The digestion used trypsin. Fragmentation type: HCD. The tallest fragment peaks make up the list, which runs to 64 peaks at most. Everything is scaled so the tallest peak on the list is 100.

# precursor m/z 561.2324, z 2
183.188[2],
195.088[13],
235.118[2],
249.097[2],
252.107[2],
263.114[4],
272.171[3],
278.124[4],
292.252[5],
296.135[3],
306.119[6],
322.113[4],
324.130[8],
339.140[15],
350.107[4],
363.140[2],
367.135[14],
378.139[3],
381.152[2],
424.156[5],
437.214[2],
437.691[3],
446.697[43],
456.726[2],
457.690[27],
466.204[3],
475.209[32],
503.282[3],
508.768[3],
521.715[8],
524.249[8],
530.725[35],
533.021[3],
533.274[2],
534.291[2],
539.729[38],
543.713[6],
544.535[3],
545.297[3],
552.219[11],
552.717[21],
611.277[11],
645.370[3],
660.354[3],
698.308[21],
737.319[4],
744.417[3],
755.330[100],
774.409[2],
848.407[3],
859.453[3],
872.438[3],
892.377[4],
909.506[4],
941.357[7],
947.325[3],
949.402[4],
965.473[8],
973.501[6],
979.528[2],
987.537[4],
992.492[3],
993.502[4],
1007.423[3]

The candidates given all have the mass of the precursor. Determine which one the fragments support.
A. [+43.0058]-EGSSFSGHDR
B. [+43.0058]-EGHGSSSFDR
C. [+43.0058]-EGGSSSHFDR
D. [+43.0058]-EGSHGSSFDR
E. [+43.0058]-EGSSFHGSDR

Answer: B

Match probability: 99%
Peak labels: 195.088: internal GH; 252.107: internal GHG; 339.140: a3; 367.135: b3; 424.156: b4; 437.214: y3; 437.691: y8-H2O(2+); 446.697: y8(2+); 466.204: y9-H2O(2+); 475.209: y9(2+); 524.249: y4; 552.717: p-NH3(2+); 611.277: y5; 698.308: y6; 737.319: y7-H2O; 755.330: y7; 949.402: y9